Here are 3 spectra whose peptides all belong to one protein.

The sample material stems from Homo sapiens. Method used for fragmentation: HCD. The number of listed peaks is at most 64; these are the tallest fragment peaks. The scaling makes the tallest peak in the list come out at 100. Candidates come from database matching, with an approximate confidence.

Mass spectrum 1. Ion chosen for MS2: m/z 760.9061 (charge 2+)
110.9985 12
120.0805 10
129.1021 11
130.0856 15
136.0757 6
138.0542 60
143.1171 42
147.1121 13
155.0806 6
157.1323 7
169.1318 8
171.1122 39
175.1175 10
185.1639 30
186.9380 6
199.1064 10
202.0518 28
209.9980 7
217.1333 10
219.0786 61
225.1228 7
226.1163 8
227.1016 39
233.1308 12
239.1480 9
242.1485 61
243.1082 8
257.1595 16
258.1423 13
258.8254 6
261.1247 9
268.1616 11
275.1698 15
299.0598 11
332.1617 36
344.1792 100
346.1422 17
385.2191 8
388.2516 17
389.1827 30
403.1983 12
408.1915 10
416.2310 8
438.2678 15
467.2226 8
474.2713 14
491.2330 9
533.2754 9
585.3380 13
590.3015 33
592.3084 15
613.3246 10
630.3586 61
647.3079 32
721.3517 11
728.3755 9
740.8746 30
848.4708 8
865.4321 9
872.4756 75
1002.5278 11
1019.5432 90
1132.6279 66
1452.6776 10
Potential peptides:
1) AVAM(ox)LFLENQIQK, near certain
Annotated peaks:
y1+	147.1121
y2+	275.1698
y3+	388.2516
y5+	630.3586
y7+	872.4756
y8+	1019.5432
y9+	1132.6279
b2+	171.1122
b3+	242.1485
b4+	389.1827
y1-H2O+	129.1021
y1-NH3+	130.0856
y2-H2O+	257.1595
y2-NH3+	258.1423
y5-NH3+	613.3246
y8-NH3+	1002.5278
b5-CH4SO+	438.2678
b6-CH4SO+	585.3380
a2+	143.1171
AM(ox) internal	219.0786
M(ox)L-CO internal	233.1308
NQ internal	243.1082
M(ox)L internal	261.1247
AM(ox)L internal	332.1617
M(ox)LF internal	408.1915
immonium F	120.0805

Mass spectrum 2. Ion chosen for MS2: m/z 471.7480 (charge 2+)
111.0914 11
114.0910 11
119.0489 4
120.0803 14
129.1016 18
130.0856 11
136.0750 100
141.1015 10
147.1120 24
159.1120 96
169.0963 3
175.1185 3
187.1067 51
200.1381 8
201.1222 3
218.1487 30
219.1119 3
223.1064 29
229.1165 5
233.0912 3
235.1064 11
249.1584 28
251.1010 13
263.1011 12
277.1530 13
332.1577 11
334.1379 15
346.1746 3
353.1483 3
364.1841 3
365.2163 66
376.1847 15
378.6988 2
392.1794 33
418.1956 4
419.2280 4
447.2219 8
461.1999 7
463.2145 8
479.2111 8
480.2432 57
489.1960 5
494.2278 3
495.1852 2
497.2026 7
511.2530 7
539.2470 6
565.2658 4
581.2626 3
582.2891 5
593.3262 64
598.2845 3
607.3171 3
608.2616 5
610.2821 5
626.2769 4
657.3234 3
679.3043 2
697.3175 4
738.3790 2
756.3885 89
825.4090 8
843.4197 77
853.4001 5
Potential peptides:
1) VSYLDFAK, near certain
Annotated peaks:
y1+	147.1120
y2+	218.1487
y3+	365.2163
y4+	480.2432
y5+	593.3262
y6+	756.3885
y6++	378.6988
y7+	843.4197
b2+	187.1067
y1-H2O+	129.1016
y1-NH3+	130.0856
y2-H2O+	200.1381
y2-NH3+	201.1222
y4-NH3+	463.2145
y6-H2O+	738.3790
y7-H2O+	825.4090
b2-H2O+	169.0963
b3-H2O+	332.1577
a2+	159.1120
FA internal	219.1119
SY-CO internal	223.1064
LD internal	229.1165
SY-H2O internal	233.0912
DF-CO internal	235.1064
YL-CO internal	249.1584
SY internal	251.1010
DF internal	263.1011
YL internal	277.1530
DFA internal	334.1379
SYL-H2O internal	346.1746
SYL internal	364.1841
LDF internal	376.1847
YLD internal	392.1794
LDFA internal	447.2219
SYLD internal	479.2111
YLDF internal	539.2470
immonium F	120.0803
immonium Y	136.0750

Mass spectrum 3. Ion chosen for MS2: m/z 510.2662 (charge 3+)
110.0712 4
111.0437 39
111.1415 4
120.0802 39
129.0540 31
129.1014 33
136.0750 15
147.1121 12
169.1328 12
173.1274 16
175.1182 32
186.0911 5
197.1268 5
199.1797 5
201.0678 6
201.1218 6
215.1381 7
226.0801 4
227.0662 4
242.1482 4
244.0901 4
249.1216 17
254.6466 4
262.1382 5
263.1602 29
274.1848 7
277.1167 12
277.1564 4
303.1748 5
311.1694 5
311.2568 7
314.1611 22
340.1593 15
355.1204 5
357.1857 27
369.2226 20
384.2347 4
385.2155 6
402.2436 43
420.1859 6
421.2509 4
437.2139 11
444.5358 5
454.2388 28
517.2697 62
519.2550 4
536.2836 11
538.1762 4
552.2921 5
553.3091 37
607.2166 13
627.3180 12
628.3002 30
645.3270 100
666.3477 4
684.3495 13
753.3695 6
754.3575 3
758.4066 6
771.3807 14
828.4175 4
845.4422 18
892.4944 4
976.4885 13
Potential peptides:
1) KNNPVMSLQDQVR, near certain
Annotated peaks:
y1+	175.1182
y2+	274.1848
y3+	402.2436
y4+	517.2697
y5+	645.3270
y6+	758.4066
y7+	845.4422
y8+	976.4885
b3+	357.1857
b4+	454.2388
b5+	553.3091
b5++	277.1564
b6+	684.3495
b7+	771.3807
b11++	628.3002
y3-H2O+	384.2347
y3-NH3+	385.2155
y5-H2O+	627.3180
y5-H2O++	314.1611
y7-NH3+	828.4175
b3-NH3+	340.1593
b4-NH3+	437.2139
b5-NH3+	536.2836
b7-H2O+	753.3695
b7-NH3+	754.3575
PV-CO internal	169.1328
SL-CO internal	173.1274
PV internal	197.1268
SL internal	201.1218
LQ internal	242.1482
QD internal	244.0901
NPV internal	311.1694

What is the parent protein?
Heparan sulfate 2-O-sulfotransferase 1 (HS2ST1, Q7LGA3).

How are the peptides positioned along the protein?
AVAMLFLENQIQK (21-33), KNNPVMSLQDQVR (111-123), VSYLDFAK (143-150).

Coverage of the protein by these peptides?
The protein has 356 residues and they cover 34 of them (10%).